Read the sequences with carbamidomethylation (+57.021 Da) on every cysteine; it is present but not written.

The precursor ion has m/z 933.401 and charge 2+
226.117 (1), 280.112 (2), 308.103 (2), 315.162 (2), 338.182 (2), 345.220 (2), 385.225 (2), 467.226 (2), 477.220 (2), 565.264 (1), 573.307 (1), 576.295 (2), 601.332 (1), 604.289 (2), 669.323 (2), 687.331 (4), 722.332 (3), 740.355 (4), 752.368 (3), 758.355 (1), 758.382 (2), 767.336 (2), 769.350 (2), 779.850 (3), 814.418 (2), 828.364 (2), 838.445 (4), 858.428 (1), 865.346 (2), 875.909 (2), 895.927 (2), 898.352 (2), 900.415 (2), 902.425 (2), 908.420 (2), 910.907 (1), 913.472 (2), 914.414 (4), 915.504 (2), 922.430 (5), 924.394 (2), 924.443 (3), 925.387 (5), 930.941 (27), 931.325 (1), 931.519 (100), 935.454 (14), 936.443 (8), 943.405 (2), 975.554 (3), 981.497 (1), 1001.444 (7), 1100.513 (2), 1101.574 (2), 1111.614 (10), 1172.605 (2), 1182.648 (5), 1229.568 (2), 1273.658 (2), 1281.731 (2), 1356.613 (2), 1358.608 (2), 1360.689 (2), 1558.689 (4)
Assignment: CFGGSQEVSFYHEYR
Probability: 90%
Other candidates: none close
Modified residues: only the fixed ones; Elemental formula: C83H112N22O26S; Theoretical neutral mass: 1864.7839 Da; Backbone bonds with an ion: 9 of 14; Observed mass: 1864.787 Da; Peptide ends: one end was not made by the enzyme; Residues the ladder does not order: C1-F2, G3-Q6, Y14-R15
Peaks accounted for:
- 338.182: y2
- 467.226: y3
- 604.289: y4
- 767.336: y5
- 914.414: y6
- 1001.444: y7
- 1100.513: y8
- 1229.568: y9
- 1558.689: y13
- 779.850: y13++
- 308.103: b2
- 865.346: b8
- 280.112: a2
- 924.394: precursor-H2O++

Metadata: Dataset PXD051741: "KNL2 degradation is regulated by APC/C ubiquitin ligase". Species sampled: Arabidopsis thaliana. Sample conditions: extract: IgG bead affinity purification, in-gel tryptic digest. The proteins underwent trypsin digestion. For these measurements the instrument was maXis.